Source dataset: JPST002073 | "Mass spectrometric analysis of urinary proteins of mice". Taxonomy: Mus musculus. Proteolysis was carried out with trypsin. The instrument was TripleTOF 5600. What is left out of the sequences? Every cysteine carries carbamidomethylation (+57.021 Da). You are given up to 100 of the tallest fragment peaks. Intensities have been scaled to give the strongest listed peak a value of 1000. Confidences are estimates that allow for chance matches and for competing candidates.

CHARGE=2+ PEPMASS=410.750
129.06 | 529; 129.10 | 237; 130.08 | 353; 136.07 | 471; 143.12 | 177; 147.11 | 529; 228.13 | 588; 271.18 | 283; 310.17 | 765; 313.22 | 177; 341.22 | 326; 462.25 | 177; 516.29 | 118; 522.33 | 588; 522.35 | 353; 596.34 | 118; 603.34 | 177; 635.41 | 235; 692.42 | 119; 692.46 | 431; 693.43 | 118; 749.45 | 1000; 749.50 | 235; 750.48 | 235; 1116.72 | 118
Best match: AGGLLVYK
Confidence: 0.99
Modifications: none
Formula: C39H65N9O10
Calculated monoisotopic mass: 819.4854 Da
Matched intensity: 57%
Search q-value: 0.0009
Protein's organism: Mus musculus
Order not shown by the fragments: L5-V6
Explained peaks: y7 (749.45), y2 (310.17), internal GGL (228.13), y4 (522.33), b2 (129.06), y1 (147.11), Imm-Y (136.07), y5 (635.41), y6 (692.42)